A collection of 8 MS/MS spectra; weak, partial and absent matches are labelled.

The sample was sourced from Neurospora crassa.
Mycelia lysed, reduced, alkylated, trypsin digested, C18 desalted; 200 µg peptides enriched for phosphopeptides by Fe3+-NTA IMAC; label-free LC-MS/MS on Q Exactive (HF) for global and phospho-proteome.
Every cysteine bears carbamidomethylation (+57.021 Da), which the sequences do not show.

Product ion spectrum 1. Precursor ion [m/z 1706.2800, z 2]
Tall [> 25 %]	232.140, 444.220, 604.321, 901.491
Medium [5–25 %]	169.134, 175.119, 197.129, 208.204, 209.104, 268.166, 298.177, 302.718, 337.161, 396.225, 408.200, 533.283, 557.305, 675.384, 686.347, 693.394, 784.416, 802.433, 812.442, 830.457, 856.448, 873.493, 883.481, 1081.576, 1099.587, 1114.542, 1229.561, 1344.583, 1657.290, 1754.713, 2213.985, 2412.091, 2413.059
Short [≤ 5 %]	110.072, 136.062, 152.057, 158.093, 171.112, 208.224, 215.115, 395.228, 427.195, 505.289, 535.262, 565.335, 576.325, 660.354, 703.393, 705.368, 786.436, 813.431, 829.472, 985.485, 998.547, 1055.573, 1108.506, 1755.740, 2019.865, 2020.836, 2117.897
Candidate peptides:
#1 TPVPVAQHAPTPPPPAPES[+79.9663]DDDEEGIEIPDGR at M+1 (confidence 0.98)
Formula: C144H221N38O56P
Backbone bonds with an ion: 20 of 31
Stretches of unproven order: T1-V3, V5-A6, P15-D20, G25-I26, P29-D30
Fragment matches:
- 232.140: y2
- 901.491: b9
- 444.220: y4
- 604.321: int(PVAQHA)
- 856.448: y8
- 557.305: y5
- 1099.587: b11
- 1114.542: y10
- 830.457: b8
- 396.225: int(PVAQ)
- 533.283: int(PVAQH)
- 812.442: b8-H2O
- 2213.985: y21-H3PO4
- 1229.561: y11
- 686.347: y6
- 873.493: a9
- 1344.583: y12
- 197.129: int(PV)
- 169.134: int(PV-CO)
- 693.394: b7
- 675.384: b7-H2O
- 883.481: b9-H2O
- 408.200: int(AQHA)
- 2412.091: y23-H3PO4
- 1754.713: y16-H3PO4
- 209.104: int(HA)
- 268.166: int(PVA)
- 298.177: b3
- 337.161: int(AQH)
- 175.119: y1
- 1081.576: b11-H2O
- 2413.059: y22
- 110.072: imm H
- 1755.740: y16-H3PO4 M+1
- 2117.897: y19
- 998.547: b10
- 427.195: y4-NH3
- 985.485: y9
- 158.093: y1-NH3
- 2019.865: y19-H3PO4
- 813.431: b8-NH3
- 395.228: b4
- 171.112: a2
- 565.335: b6
- 215.115: y2-NH3
- 2020.836: y18

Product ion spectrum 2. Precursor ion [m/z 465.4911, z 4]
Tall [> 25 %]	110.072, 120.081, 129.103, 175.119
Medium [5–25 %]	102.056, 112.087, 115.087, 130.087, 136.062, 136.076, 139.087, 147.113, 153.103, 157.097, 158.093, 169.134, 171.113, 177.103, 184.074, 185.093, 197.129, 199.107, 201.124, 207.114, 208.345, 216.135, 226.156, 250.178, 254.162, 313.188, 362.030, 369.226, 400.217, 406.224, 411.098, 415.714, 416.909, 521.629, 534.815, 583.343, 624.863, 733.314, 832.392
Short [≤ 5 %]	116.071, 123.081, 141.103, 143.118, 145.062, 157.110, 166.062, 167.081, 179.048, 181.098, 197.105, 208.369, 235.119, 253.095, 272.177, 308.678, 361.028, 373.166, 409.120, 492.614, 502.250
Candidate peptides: no confident match

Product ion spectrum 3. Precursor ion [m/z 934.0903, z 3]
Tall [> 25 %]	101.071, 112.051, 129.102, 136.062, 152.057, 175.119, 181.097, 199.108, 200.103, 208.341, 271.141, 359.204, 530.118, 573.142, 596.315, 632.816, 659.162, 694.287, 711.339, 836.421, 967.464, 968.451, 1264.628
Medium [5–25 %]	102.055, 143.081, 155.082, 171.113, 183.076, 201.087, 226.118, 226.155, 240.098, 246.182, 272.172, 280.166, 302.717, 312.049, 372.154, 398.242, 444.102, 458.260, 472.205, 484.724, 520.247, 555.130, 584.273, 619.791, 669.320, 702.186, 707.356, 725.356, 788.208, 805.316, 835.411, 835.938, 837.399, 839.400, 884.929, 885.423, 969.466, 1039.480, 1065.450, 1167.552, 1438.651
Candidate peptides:
#1 KPNDQQQEAQAAEPTVNQEPAS[+79.9663]PSR (confidence 0.99)
Formula: C111H179N36O47P
Backbone bonds with an ion: 11 of 24
Stretches of unproven order: K1-P2, N3-Q6, A12-E13, P14-E19, P20-S22, P23-S24
Fragment matches:
- 596.315: y6-H3PO4
- 359.204: y3
- 694.287: y6
- 1264.628: y12-H3PO4
- 968.451: b8
- 175.119: y1
- 967.464: y9-H3PO4
- 101.071: imm Q
- 711.339: b6
- 271.141: int(AQA)
- 632.816: y12-H3PO4++
- 619.791: b11++
- 226.155: b2
- 725.356: y7-H3PO4
- 1039.480: b9
- 669.320: int(PTVNQE)
- 484.724: b8++
- 1438.651: b13
- 839.400: b7
- 372.154: int(DQQ)
- 584.273: b10++
- 805.316: y7-H2O
- 1167.552: b10
- 969.466: b8 M+1
- 102.055: imm E
- 520.247: b9++

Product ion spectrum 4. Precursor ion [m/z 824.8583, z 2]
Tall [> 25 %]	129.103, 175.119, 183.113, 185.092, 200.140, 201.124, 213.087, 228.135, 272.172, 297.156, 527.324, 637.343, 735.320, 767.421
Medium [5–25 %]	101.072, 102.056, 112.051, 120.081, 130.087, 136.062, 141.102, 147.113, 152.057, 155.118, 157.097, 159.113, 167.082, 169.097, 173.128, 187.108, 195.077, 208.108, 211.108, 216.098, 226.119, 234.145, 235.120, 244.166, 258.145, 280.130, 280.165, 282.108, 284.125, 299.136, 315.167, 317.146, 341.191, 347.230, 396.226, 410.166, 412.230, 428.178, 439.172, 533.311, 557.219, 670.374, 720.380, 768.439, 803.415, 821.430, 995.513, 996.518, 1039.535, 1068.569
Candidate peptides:
#1 NLSVAFTT[+79.9663]PQAS[+79.9663]PR (confidence 0.50)
#2 NLSVAFT[+79.9663]TPQAS[+79.9663]PR (confidence 0.45)
#3 NLS[+79.9663]VAFTTPQAS[+79.9663]PR (confidence 0.05)
The site of the modification is ambiguous.
Fragment matches under the best match:
- 200.140: a2
- 297.156: b3-H2O
- 272.172: y2
- 228.135: b2
- 637.343: y6-H3PO4
- 201.124: int(LS)
- 735.320: y6
- 183.113: int(LS-H2O)
- 175.119: y1
- 211.108: b2-NH3
- 187.108: int(SV)
- 120.081: imm F
- 396.226: b4-H2O
- 169.097: int(SV-H2O)
- 315.167: b3
- 412.230: y4-H3PO4
- 101.072: imm Q
- 258.145: int(SVA)
- 173.128: int(LS-CO)
- 341.191: y3-H3PO4
- 159.113: int(SV-CO)
- 439.172: y3
- 226.119: int(PQ)

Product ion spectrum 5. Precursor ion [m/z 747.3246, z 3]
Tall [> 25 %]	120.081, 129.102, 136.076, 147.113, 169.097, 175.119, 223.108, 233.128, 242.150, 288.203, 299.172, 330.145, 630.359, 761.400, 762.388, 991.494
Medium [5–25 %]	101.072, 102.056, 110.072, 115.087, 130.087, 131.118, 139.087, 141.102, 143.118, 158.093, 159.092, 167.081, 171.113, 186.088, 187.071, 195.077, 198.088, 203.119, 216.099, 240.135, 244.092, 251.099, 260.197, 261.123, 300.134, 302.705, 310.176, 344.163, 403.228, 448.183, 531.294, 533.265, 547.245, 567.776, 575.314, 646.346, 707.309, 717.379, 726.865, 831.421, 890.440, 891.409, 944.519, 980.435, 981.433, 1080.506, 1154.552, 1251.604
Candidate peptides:
#1 SYS[+79.9663]QVDQTPYTEMVQDLR (confidence 0.50)
#2 SYSQVDQT[+79.9663]PYTEMVQDLR (confidence 0.25)
#3 S[+79.9663]YSQVDQTPYTEMVQDLR (confidence 0.20)
The site of the modification is ambiguous.
Fragment matches under the best match:
- 288.203: y2
- 136.076: imm Y
- 175.119: y1
- 223.108: a2
- 991.494: y8
- 761.400: y6
- 630.359: y5
- 1251.604: y10
- 890.440: y7
- 531.294: y4
- 101.072: imm Q
- 547.245: b5-H3PO4
- 102.056: imm E
- 448.183: b4-H3PO4
- 1154.552: y9
- 251.099: b2
- 403.228: y3
- 158.093: y1-NH3

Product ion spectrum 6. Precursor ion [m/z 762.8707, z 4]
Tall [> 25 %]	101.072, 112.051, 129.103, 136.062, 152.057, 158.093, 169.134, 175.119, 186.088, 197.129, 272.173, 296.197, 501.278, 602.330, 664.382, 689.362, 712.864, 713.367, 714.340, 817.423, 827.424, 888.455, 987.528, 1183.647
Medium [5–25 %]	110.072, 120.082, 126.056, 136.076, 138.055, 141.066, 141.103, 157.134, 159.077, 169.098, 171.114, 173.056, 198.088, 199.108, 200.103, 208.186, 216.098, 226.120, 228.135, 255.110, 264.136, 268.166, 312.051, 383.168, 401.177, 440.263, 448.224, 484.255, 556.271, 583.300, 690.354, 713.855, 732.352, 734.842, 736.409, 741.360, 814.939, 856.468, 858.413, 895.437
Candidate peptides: no peptide assigned

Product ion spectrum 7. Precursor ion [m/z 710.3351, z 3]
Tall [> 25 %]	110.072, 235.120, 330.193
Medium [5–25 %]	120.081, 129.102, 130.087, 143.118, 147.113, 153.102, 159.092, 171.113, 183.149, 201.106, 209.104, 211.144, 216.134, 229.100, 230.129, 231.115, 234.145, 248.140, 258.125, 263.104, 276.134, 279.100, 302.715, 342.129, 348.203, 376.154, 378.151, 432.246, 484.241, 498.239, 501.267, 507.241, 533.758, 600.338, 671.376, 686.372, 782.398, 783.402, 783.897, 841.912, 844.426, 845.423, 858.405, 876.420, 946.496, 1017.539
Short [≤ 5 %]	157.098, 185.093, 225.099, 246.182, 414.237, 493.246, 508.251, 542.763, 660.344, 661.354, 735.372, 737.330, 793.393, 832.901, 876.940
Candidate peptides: unknown

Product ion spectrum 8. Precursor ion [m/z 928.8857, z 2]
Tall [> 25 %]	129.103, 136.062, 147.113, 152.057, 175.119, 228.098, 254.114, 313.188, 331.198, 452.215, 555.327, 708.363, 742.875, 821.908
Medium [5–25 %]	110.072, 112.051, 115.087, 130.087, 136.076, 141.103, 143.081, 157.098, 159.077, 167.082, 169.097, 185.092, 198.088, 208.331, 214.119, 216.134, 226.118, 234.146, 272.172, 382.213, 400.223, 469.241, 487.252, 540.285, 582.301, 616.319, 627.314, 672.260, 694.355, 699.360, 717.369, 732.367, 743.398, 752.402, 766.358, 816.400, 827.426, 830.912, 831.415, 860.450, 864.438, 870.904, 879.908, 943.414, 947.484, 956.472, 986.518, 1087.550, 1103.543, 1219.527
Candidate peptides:
#1 SAS[+79.9663]PSKFESLASSS[+79.9663]PSK (confidence 0.70)
#2 S[+79.9663]ASPSKFESLASSS[+79.9663]PSK (confidence 0.20)
#3 SAS[+79.9663]PSKFESLASS[+79.9663]SPSK (confidence 0.05)
The site of the modification is ambiguous.
Fragment matches under the best match:
- 452.215: b9-H3PO4++
- 331.198: y3
- 129.103: y1-H2O
- 313.188: y3-H2O
- 228.098: b3-H3PO4
- 147.113: y1
- 216.134: y2-H2O
- 400.223: y4-H3PO4
- 879.908: p-H3PO4++
- 766.358: y14++
- 234.146: y2
- 130.087: y1-NH3
- 159.077: b2
- 943.414: y9
- 487.252: y5-H3PO4
- 672.260: y6
- 717.369: y14-H3PO4++
- 1219.527: y11
- 1087.550: b11-H3PO4